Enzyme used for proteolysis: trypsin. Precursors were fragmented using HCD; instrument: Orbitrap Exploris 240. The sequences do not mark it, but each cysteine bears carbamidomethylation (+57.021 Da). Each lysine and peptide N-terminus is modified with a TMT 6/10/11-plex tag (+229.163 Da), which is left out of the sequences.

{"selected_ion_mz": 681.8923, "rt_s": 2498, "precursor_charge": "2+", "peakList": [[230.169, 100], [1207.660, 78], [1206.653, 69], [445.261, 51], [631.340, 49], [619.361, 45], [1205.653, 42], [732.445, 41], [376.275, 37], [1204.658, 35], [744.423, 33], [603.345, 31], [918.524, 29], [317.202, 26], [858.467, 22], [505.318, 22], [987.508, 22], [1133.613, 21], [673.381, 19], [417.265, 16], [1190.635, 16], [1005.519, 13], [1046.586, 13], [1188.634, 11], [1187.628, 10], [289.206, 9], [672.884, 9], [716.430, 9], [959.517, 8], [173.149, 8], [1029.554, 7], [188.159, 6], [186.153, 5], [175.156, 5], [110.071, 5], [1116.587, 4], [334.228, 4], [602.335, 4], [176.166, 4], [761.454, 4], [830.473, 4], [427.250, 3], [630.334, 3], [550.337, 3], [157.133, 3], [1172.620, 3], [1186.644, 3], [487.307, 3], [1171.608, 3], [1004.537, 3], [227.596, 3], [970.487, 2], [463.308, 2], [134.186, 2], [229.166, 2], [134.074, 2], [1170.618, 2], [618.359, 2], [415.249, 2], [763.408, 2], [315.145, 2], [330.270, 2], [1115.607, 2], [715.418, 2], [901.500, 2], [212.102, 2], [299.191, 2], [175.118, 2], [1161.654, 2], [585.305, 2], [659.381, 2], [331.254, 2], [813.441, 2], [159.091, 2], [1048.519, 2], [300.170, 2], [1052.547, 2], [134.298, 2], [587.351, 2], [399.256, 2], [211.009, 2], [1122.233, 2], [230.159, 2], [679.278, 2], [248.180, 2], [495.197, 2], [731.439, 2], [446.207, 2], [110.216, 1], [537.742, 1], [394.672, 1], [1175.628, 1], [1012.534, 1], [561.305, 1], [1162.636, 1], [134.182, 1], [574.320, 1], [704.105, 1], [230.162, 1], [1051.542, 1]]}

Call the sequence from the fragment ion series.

The 2+ precursor ion, m/z 681.8923, has neutral mass 1361.770 Da.

Reading from the C-terminal end, the y series starts at water plus a proton (19.018):
y1 376.275: +357.257 = K(+229.16)
y2 505.318: +129.043 = E
y3 619.361: +114.043 = N
y4 732.445: +113.084 = L/I
y5 918.524: +186.079 = W
y6 1046.586: +128.062 = Q
Subtract the last y ion from the whole peptide (MH+): 316.19 = S with the terminal +229.16

b fragments, read from the N-terminus, starting with one proton (1.007):
b1 317.202: +316.195 = S with the terminal +229.16
b2 445.261: +128.059 = Q
b3 631.340: +186.079 = W
b4 744.423: +113.083 = L/I
b5 858.467: +114.044 = N
b6 987.508: +129.041 = E
Mass difference, last b ion to MH+ minus H2O: 357.26 = K(+229.16)

SQWLNEK is the matched peptide, and its calculated mass is 1361.771 Da. Caveat: nothing in these steps tells L from I.

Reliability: near certain
Matched peaks: 159.091: immonium W, 230.169: intact tag, 289.206: a1, 300.170: int(WL), 315.145: int(QW), 317.202: b1, 376.275: y1, 417.265: a2, 427.250: b2-H2O, 445.261: b2, 487.307: y2-H2O, 505.318: y2, 602.335: y3-NH3, 603.345: a3, 619.361: y3, 631.340: b3, 672.884: precursor-H2O²⁺, 673.381: precursor-NH3²⁺, 715.418: y4-NH3, 716.430: a4, 732.445: y4, 744.423: b4, 830.473: a5, 858.467: b5, 901.500: y5-NH3, 918.524: y5, 959.517: a6, 970.487: b6-NH3, 987.508: b6, 1029.554: y6-NH3, 1046.586: y6